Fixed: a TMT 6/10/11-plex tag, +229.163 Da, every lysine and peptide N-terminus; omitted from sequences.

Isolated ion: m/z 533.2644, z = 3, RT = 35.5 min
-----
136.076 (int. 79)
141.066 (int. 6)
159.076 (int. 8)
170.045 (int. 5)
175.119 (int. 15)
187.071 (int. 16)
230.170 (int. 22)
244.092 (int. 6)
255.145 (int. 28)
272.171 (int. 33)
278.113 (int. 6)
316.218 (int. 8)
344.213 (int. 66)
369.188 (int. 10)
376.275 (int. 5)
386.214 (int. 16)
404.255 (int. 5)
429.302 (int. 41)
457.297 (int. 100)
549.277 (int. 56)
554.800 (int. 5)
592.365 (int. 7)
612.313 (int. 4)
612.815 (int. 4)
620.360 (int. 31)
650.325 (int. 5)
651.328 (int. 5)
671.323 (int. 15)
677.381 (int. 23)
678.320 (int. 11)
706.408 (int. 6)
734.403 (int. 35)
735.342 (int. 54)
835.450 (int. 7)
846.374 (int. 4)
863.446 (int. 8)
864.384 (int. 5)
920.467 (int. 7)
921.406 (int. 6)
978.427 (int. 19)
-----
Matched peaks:
m/z 136.076: immonium Y
m/z 159.076: internal GE-28
m/z 175.119: y1
m/z 187.071: internal GE
m/z 230.170: whole tag
m/z 244.092: internal GGE
m/z 255.145: y2-17
m/z 272.171: y2
m/z 278.113: internal YN
m/z 316.218: a1
m/z 344.213: b1
m/z 369.188: y3-17
m/z 386.214: y3
m/z 429.302: a2
m/z 457.297: b2
m/z 549.277: y4
m/z 592.365: a3
m/z 620.360: b3
m/z 677.381: b4
m/z 678.320: y5
m/z 706.408: a5
m/z 734.403: b5
m/z 735.342: y6
m/z 835.450: a6
m/z 846.374: y7-18
m/z 863.446: b6
m/z 864.384: y7
m/z 920.467: b7
m/z 921.406: y8
m/z 978.427: y9
Candidate: NIYGGEGEYNPR 99%
Modifications: only the fixed ones
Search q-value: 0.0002
Protein's organism: Drosophila melanogaster

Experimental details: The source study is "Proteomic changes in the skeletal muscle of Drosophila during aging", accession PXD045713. The sample analysed here came from Drosophila melanogaster. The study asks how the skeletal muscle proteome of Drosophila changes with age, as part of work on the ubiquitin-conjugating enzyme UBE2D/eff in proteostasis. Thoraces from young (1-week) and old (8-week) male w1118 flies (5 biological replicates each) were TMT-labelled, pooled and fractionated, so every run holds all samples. Conditions of this sample: run type: fraction series; strain: w1118; material: thorax (skeletal muscle), male; mixed conditions: age 1 week and 8 weeks; fraction: 10. Protease for the digest: trypsin. MS/MS on Orbitrap Fusion, fragmentation by HCD.